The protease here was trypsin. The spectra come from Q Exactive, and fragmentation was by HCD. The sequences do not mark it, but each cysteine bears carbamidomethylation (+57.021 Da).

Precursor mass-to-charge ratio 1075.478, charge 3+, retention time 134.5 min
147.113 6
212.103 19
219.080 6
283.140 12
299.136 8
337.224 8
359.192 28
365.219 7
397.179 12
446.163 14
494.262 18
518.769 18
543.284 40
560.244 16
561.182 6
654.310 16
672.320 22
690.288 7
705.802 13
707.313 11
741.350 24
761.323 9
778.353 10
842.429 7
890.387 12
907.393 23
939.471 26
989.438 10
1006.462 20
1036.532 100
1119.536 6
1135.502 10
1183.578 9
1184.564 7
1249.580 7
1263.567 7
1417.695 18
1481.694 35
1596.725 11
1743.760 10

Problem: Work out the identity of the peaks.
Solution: 147.113 (y1+) | 212.103 (b2+) | 219.080 (int. M[Oxidation]A) | 283.140 (b3+) | 299.136 (int. PSN) | 359.192 (y3+) | 365.219 (int. PPGI) | 397.179 (b4+) | 494.262 (int. PPGIE) | 518.769 (y10++) | 543.284 (y5+) | 560.244 (b5+) | 654.310 (y6-H2O+) | 672.320 (y6+) | 690.288 (b6-NH3+) | 707.313 (b6+) | 741.350 (y14++) | 761.323 (b7-NH3+) | 778.353 (b7+) | 842.429 (y8+) | 907.393 (b8+) | 939.471 (y9+) | 989.438 (b9-NH3+) | 1006.462 (b9+) | 1036.532 (y10+) | 1135.502 (b10+) | 1183.578 (y11+) | 1263.567 (b11+) | 1417.695 (y14-CH4SO+) | 1481.694 (y14+) | 1596.725 (y15+)

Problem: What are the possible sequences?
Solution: NPANYFAEVEQM[Oxidation]AFDPSNM[Oxidation]PPGIEPSPDK
Match confidence: 99%
Alternative assignments: none in contention